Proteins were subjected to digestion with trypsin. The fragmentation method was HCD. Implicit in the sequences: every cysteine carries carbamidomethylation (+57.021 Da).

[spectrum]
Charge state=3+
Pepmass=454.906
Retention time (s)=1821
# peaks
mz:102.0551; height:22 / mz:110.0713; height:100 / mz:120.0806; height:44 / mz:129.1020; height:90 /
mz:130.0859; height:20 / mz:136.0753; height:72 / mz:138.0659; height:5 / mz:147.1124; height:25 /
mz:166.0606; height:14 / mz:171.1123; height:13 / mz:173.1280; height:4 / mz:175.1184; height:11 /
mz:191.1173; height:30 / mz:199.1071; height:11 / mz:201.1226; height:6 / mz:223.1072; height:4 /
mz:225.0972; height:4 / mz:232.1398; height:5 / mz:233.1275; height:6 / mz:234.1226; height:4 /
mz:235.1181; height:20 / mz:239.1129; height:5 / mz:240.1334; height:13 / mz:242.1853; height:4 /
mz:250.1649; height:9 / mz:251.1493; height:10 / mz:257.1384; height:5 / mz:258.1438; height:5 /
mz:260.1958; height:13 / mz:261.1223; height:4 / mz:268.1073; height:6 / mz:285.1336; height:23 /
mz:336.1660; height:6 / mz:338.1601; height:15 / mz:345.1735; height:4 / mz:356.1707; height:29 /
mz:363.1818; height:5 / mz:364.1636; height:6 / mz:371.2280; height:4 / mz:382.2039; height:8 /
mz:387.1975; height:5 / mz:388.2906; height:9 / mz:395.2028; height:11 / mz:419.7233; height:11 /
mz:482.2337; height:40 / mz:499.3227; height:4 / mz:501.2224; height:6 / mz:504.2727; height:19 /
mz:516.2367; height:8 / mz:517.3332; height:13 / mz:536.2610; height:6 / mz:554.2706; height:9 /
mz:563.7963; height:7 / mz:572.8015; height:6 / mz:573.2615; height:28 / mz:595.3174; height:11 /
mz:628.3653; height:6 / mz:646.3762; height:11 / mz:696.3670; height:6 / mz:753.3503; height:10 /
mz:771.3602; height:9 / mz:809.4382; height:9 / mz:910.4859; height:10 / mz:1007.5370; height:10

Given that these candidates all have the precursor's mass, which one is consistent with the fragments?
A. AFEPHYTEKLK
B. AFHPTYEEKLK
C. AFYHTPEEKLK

Answer: B

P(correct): 0.99
Identified fragments: imm. E = 102.0551 | imm. H = 110.0713 | imm. F = 120.0806 | y1-H2O = 129.1020 | y1-NH3 = 130.0859 | imm. Y = 136.0753 | y1 = 147.1124 | int(PT-CO) = 171.1123 | a2 = 191.1173 | int(PT) = 199.1071 | int(HP) = 235.1181 | int(EK-H2O) = 240.1334 | y2-H2O = 242.1853 | y4-H2O++ = 250.1649 | int(FH-CO) = 257.1384 | int(EK) = 258.1438 | y2 = 260.1958 | int(FH) = 285.1336 | int(HPT) = 336.1660 | b3-H2O = 338.1601 | b3 = 356.1707 | int(EKL) = 371.2280 | y9+++ = 382.2039 | y3 = 388.2906 | y4-H2O = 499.3227 | y8++ = 504.2727 | y4 = 517.3332 | b5-H2O = 536.2610 | b5 = 554.2706 | y9-H2O++ = 563.7963 | y9++ = 572.8015 | y5-H2O = 628.3653 | y5 = 646.3762 | y6 = 809.4382 | y7 = 910.4859 | y8 = 1007.5370